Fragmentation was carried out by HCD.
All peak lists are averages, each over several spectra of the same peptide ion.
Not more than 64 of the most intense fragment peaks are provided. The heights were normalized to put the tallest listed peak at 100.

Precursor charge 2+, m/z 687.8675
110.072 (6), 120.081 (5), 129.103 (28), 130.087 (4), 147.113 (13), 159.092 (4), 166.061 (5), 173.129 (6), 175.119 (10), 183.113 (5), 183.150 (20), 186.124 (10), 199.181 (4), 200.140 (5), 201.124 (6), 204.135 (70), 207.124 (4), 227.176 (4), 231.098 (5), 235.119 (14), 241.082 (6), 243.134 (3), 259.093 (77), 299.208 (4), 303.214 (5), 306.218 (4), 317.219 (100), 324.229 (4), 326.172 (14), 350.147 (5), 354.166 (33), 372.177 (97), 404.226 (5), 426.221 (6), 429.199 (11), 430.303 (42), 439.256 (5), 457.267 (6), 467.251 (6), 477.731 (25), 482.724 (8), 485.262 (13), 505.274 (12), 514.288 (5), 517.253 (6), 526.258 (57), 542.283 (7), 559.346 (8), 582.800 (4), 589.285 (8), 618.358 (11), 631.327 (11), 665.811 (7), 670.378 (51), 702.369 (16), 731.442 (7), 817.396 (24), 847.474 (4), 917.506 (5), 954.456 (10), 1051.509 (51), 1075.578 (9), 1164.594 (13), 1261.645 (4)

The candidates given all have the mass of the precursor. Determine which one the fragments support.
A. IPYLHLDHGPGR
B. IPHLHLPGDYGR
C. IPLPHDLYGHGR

Candidate C. Matched b and y ions: 5 for A, 6 for B and 14 for C.

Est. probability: 99%
Peak assignments:
| m/z | ion |
|---|---|
| 110.072 | immonium H |
| 175.119 | y1 |
| 183.150 | a2 |
| 306.218 | b3-H2O |
| 324.229 | b3 |
| 350.147 | int PHD |
| 426.221 | y4 |
| 477.731 | y8^2+ |
| 517.253 | y9-H2O^2+ |
| 526.258 | y9^2+ |
| 582.800 | y10^2+ |
| 589.285 | y5 |
| 631.327 | y11^2+ |
| 702.369 | y6 |
| 817.396 | y7 |
| 954.456 | y8 |
| 1051.509 | y9 |
| 1164.594 | y10 |
| 1261.645 | y11 |